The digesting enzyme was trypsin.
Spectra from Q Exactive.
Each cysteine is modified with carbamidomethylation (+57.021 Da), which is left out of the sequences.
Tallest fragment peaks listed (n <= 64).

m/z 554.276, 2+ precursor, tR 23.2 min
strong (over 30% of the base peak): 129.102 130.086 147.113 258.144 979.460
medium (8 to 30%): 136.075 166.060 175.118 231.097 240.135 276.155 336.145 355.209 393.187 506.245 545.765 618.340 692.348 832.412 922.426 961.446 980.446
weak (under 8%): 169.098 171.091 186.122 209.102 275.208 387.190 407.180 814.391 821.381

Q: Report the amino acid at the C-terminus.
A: Lysine (K).

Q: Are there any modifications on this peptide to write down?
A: No modifications to list.

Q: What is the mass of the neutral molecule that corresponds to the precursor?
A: It is 1106.537 Da, since (m/z − 1.00728) × 2 gives that value.

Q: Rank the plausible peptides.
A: KGTESVTEEK (confidence 99%)

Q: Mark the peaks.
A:
ion	m/z
y1	147.113
y2	276.155
y4	506.245
y6	692.348
y7	821.381
y8	922.426
y9	979.460
b2	186.122
b8	832.412
b9	961.446
y1-H2O	129.102
y1-NH3	130.086
y2-H2O	258.144
y3-H2O	387.190
b2-NH3	169.098
b8-H2O	814.391
precursor-NH3²⁺	545.765
TE internal	231.097

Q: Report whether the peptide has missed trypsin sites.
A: The missed-cleavage count is 1, with no cut after K1.

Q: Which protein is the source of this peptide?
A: Signal transducer and activator of transcription (Stat6, A0ABK0M257), residues 407 to 416; number of other genes with the same peptide: 2.

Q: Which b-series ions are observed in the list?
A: b2, b8 and b9.

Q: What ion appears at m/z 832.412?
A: At m/z 832.412 the ion is b8, which denotes the first 8 residues (KGTESVTE), charge 1+.